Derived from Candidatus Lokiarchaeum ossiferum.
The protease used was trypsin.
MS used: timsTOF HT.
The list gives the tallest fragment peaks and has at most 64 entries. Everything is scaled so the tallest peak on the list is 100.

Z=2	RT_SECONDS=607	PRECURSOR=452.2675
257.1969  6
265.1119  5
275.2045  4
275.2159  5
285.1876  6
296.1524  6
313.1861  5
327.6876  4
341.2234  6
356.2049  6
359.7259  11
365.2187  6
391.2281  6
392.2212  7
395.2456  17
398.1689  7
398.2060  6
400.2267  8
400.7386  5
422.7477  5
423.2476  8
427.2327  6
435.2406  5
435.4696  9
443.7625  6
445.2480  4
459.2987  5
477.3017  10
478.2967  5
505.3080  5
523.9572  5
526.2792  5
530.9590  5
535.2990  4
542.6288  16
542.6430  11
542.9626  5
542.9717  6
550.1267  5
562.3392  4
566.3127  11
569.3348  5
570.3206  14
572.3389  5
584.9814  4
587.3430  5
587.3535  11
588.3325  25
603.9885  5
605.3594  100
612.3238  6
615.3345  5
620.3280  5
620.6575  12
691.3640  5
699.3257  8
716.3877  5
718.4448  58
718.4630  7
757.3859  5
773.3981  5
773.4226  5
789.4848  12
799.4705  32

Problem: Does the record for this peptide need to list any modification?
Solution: Negative.

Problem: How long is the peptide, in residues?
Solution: Length: 8 residues.

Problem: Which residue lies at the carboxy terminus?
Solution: K = lysine.

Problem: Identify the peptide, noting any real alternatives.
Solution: NAIQTTKK
Match probability: 98%
Other contenders: none

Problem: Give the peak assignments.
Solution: 257.1969 -> y2-H2O; 275.2045 -> y2; 313.1861 -> int AIQ; 359.7259 -> y6++; 395.2456 -> y7++; 427.2327 -> b4; 459.2987 -> y4-H2O; 477.3017 -> y4; 587.3535 -> y5-H2O; 588.3325 -> y5-NH3; 605.3594 -> y5; 718.4448 -> y6; 789.4848 -> y7